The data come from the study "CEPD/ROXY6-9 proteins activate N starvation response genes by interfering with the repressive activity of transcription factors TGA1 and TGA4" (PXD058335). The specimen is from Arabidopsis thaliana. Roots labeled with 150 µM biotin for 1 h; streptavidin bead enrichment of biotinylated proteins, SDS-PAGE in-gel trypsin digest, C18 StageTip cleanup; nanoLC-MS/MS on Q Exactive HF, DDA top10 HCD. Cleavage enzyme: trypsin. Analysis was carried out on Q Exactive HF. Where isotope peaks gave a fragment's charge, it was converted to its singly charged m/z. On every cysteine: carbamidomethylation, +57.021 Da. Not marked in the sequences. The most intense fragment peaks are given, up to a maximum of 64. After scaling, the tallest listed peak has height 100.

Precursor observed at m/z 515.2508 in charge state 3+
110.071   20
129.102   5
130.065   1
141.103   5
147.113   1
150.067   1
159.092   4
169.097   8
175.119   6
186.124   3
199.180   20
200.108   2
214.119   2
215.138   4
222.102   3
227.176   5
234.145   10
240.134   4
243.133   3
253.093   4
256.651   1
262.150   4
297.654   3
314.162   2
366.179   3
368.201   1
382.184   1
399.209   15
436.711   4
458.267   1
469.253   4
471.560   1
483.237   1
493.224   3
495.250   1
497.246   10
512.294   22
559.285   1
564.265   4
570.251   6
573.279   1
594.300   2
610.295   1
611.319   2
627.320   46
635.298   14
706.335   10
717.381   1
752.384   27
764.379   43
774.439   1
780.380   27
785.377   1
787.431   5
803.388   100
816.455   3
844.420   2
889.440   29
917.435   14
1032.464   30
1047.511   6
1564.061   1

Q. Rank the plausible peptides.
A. GGPREPWHDIHSR
Estimated confidence: very high, 99%

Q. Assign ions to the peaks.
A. y1 +R (175.12); y2 +S (262.15); y3 +H (399.21); y3^2+ (200.11); y4 +I (512.29); y4^2+ (256.65); y5 +D (627.32); y5^2+ (314.16); y6 +H (764.38); y8 +PW (1047.51); b4 (368.20); b5 +E (497.25); b6 +P (594.30); b6^2+ (297.65); b7 +W (780.38); b8 +H (917.44); b9 +D (1032.46); b10^2+ +I (573.28); y3-NH3 (382.18); y5-NH3 (610.30); a5 (469.25); a7 (752.38); a8 (889.44); int HD (253.09); int HDI (366.18); int PREPWH (803.39); imm H (110.07); imm W (159.09)